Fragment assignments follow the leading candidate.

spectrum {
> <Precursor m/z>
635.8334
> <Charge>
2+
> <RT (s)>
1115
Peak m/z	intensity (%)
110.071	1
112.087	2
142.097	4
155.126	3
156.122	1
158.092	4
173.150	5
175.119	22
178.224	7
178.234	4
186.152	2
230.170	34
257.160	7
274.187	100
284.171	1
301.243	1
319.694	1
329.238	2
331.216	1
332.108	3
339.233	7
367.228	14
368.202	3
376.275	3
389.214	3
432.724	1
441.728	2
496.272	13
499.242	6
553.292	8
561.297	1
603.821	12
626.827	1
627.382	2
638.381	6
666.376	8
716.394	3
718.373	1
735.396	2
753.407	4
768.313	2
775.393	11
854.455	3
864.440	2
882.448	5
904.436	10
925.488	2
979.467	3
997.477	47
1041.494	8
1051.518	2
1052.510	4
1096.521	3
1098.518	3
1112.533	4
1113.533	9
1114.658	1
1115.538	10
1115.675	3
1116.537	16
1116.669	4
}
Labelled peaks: 274.19: y2, 997.48: b7, 230.17: cleaved tag, 175.12: y1, 367.23: b1, 496.27: b2, 775.39: y7, 904.44: y8, 553.29: b3, 666.38: b4, 257.16: y2-17, 339.23: a1, 499.24: b7^2, 638.38: a4, 882.45: b6, 753.41: b5, 158.09: y1-17, 389.21: y3, 368.20: b5-18^2, 854.46: a6, 332.11: internal-SED, 979.47: b7-18, 441.73: b6^2, 864.44: b6-18, 112.09: immonium R-17, 735.40: b5-18, 110.07: immonium H, 626.83: parent-18^2, 432.72: b6-18^2, 718.37: y6
Sequence: [TMT6plex]-HEGLSEDVR
P(correct): 99%
Other candidates: none found
Mods: a TMT 6/10/11-plex tag on the N-terminus
Formula: C50[13C]4H88N15[15N]O19
Theoretical neutral mass: 1269.6516 Da
Matched intensity: 73%
Backbone bonds with an ion: 8 of 8
Protein match: BRCA1-A complex subunit RAP80 (Uimc1, Q5PQK4)
Position in protein: 346-354
Observed mass: 1269.652 Da
Stretches of unproven order: none

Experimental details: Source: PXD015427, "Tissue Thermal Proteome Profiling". Species sampled: Rattus norvegicus. The proteins were cleaved with trypsin. Mass spectrometer Q Exactive, fragmentation HCD.